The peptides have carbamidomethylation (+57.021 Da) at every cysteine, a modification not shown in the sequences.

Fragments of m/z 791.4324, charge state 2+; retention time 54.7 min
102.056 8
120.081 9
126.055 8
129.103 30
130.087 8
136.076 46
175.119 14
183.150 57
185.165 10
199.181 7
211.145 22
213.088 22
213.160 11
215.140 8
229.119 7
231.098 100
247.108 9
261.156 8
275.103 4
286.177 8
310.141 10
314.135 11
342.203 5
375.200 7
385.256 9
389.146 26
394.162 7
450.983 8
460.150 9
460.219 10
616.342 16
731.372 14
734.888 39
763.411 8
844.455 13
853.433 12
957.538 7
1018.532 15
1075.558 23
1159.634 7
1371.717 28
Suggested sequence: LPPDTTLLDLQNNK [0.99]
PTMs: none
Chemical formula: C69H116N18O24
Theoretical neutral mass: 1580.8410 Da
Mass error: +5.9 ppm
Explained intensity: 41%
Cleavages seen: 9 of 13
From protein: Decorin (DCN, O46542)
Taxon: Equus caballus
Measured neutral mass: 1580.850 Da
Order not fixed by the main ion series: P3-D4, L10-Q11, N13-K14
Assignments: 129.10: y1-H2O | 130.09: y1-NH3 | 183.15: a2 | 211.15: b2 | 261.16: y2 | 310.14: internal-PPD | 314.14: internal-PDT | 342.20: internal-LLD | 375.20: y3 | 616.34: y5 | 731.37: y6 | 734.89: y13++ | 844.46: y7 | 957.54: y8 | 1159.63: y10 | 1371.72: y12

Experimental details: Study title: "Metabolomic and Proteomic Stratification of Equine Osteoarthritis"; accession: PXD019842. The specimen is from Equus caballus. The sample: material: synovial fluid; extract: ProteoMiner depleted. Proteolytic enzyme: trypsin. Measurements were performed with Q Exactive as the instrument.